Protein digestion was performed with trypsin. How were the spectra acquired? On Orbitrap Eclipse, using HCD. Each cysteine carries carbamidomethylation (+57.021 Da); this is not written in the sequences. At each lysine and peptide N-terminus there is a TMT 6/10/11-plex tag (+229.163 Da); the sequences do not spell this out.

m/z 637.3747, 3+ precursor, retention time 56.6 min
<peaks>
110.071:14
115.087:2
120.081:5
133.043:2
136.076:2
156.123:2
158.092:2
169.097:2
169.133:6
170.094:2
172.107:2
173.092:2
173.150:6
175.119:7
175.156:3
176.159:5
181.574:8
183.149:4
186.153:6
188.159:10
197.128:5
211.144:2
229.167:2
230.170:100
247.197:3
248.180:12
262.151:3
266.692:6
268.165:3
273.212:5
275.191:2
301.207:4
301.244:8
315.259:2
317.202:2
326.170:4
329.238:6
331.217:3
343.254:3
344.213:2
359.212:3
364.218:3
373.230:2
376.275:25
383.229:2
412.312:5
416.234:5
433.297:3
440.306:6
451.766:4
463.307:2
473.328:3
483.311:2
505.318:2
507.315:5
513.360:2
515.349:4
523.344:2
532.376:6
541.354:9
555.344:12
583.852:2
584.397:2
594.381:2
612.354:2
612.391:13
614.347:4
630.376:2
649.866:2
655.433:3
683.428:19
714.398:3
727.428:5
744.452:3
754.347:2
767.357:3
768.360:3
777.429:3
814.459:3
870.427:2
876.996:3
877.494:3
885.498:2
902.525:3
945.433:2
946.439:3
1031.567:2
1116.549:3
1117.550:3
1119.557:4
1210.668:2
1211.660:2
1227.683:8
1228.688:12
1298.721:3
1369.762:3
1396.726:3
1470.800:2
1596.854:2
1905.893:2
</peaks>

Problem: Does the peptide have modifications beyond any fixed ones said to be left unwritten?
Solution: The answer is no.

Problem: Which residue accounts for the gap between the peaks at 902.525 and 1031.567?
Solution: The gap comes to 129.042. The residue that fits is glutamate (E), residue mass 129.043.

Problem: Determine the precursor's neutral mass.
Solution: Result 1909.102 Da; calc: (m/z − 1.00728) × 3.

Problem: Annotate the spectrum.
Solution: 230.170 cleaved tag; 376.275 y1; 683.428 b5; 612.391 b4; 1228.688 y9 13C; 541.354 b3; 1227.683 y9; 440.306 b2; 266.692 y2 2+; 532.376 y2; 727.428 y4-NH3; 412.312 a2; 515.349 y2-NH3; 451.766 y6 2+; 614.347 y9 2+; 326.170 internal-PVE; 902.525 y6; 1298.721 y10; 268.165 internal-APV; 655.433 a5; 364.218 y4-NH3 2+; 1369.762 y11; 744.452 y4; 814.459 y5-NH3; 1470.800 y12; 1031.567 y7; 630.376 y3-NH3; 885.498 y6-NH3; 1210.668 y9-NH3; 594.381 b4-H2O; 523.344 b3-H2O; 513.360 a3; 649.866 y10 2+; 584.397 a4

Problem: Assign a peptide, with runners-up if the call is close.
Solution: PLTAAPVEASPDRK, 98%

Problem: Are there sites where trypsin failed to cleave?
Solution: Count: 1. Location: after R13.

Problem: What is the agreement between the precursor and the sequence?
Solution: Error in ppm: -0.8 (calculated m/z 637.3752).